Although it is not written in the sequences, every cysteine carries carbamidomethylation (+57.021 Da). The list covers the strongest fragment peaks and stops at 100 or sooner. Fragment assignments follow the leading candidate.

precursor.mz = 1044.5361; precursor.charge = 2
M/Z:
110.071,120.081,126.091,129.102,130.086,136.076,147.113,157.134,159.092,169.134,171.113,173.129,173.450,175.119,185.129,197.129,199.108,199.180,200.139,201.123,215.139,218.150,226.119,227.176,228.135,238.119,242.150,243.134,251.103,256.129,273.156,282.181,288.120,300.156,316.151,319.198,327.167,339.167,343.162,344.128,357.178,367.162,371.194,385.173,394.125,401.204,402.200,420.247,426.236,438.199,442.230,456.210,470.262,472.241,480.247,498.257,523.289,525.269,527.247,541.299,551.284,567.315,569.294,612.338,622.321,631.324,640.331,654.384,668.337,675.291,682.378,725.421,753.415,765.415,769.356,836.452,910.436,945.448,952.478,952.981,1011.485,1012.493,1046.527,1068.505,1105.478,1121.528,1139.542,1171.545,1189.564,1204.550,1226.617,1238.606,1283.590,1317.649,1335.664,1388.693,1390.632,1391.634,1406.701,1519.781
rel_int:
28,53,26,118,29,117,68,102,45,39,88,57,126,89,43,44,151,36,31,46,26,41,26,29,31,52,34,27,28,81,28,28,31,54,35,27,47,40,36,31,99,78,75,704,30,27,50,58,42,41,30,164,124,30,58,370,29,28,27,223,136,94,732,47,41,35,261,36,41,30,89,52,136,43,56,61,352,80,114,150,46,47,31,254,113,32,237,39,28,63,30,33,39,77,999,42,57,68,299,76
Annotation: 147.113 = y1 +K, 218.150 = y2 +A, 319.198 = y3 +T, 420.247 = y4 +T, 567.315 = y5 +F, 910.436 = y8 +PMD, 1011.485 = y9 +T, 1068.505 = y10 +G, 1139.542 = y11 +A, 1238.606 = y12 +V, 1335.664 = y13 +P, 668.337 = y13 2+, 1406.701 = y14 +A, 1519.781 = y15 +I, 952.478 = y19 2+, 185.129 = b2 +AI, 282.181 = b3 +P, 569.294 = b6 +TGE, 682.378 = b7 +I, 753.415 = b8 +A, 129.102 = y1-H2O, 130.086 = y1-NH3, 200.139 = y2-H2O, 201.123 = y2-NH3, 1121.528 = y11-H2O, 1317.649 = y13-H2O, 1388.693 = y14-H2O, 551.284 = b6-H2O, 157.134 = a2, 541.299 = a6, 654.384 = a7, 725.421 = a8, 169.134 = int. PV-CO, 171.113 = int. VA, 197.129 = int. PV, 199.108 = int. PT, 215.139 = int. EI-CO, 228.135 = int. VAG, 238.119 = int. PTG-H2O, 243.134 = int. EI, 256.129 = int. PTG, 288.120 = int. TGE, 300.156 = int. GEI, 327.167 = int. AGTP, 344.128 = int. PMD, 371.194 = int. GEIA, 385.173 = int. PTGE, 401.204 = int. TGEI, 426.236 = int. PVAGT, 498.257 = int. PTGEI, 523.289 = int. PVAGTP, 120.081 = imm(F), 952.981 = y19 2+ isotope, 1012.493 = y9 isotope
Rank 1: AIPTGEIAPVAGTPMDFTTAK (99%)
Modified residues: none; Chemical formula: C93H150N22O30S; Calculated monoisotopic mass: 2087.0609 Da; Mass error: -1.6 ppm; Explained intensity: 72%; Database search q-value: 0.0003; Precursor neutral mass: 2087.058 Da; Residues the ladder does not order: A1-I2, T4-E6, P14-D16

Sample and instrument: The sample: organism: mouse cecal microbiota; treatment: 100% U-13C glucose labelling; medium: deoxygenated M9 medium with 0.3 g/L sodium thioglycolate; setting: anaerobic incubation. The peptides result from digestion with trypsin. Setup: Orbitrap Fusion Lumos, HCD.